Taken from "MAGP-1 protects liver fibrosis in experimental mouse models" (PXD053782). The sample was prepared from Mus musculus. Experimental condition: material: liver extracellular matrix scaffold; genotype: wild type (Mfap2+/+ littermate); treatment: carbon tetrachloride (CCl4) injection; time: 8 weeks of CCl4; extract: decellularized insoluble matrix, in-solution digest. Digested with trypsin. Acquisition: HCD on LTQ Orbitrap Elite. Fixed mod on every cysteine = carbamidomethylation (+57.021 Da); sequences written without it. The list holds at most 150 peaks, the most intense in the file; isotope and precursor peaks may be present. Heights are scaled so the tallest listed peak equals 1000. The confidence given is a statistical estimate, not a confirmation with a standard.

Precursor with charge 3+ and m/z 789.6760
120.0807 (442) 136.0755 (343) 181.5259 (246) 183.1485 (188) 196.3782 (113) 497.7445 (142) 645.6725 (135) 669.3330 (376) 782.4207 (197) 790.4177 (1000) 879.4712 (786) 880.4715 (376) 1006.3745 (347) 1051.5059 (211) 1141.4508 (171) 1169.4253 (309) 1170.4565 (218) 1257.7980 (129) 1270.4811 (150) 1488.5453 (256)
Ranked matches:
#1 RCELCDDGYFGDPLGSN(-nh3)GPVR [0.35]
#2 something else [0.65]
Peaks accounted for: 120.0807 = Imm-F, 136.0755 = Imm-Y, 497.7445 = y10 2+, 669.3330 = y7, 782.4207 = y8, 879.4712 = y9, 880.4715 = y9 13C, 1006.3745 = b8, 1051.5059 = y11, 1169.4253 = b9, 1488.5453 = b12